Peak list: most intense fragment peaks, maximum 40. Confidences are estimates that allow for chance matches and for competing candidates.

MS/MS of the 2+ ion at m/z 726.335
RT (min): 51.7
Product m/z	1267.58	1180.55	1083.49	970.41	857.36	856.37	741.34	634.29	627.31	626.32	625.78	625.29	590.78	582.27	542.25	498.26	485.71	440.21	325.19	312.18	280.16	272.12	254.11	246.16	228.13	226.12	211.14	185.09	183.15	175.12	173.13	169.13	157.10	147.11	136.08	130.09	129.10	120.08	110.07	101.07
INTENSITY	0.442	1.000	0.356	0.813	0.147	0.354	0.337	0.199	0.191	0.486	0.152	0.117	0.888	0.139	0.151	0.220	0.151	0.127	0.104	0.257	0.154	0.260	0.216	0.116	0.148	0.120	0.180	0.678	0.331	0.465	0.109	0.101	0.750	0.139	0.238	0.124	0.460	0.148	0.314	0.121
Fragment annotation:
- 1180.55: y9
- 590.78: y9^2+
- 970.41: y7
- 157.10: a2
- 185.09: b2
- 626.32: y4
- 175.12: y1
- 1267.58: y10
- 1083.49: y8
- 856.37: y6
- 741.34: y5
- 183.15: int. PL-28
- 110.07: immonium H
- 272.12: b3
- 312.18: y2
- 498.26: y3
- 254.11: b3-18
- 634.29: y10^2+
- 211.14: int. PL
- 625.78: y10-17^2+
- 485.71: y7^2+
- 542.25: y8^2+
- 228.13: int. LN
- 582.27: y9-17^2+
- 440.21: int. PLND
- 101.07: immonium Q
- 625.29: y10-18^2+
- 325.19: int. PLN
Proposed sequence: SPSPLNDDQWHR
Confidence in the match: 0.99
Chemical formula: C62H90N20O21; Calculated monoisotopic mass: 1450.6589 Da; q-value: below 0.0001; Observed mass: 1450.655 Da

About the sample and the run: Source species: Mus musculus. Experimental condition: material: whole brain; genotype: wild type (Grb2 fl/fl control). Digestion of the proteins employed trypsin. The measurements used Q Exactive Plus as the mass spectrometer and HCD for fragmentation.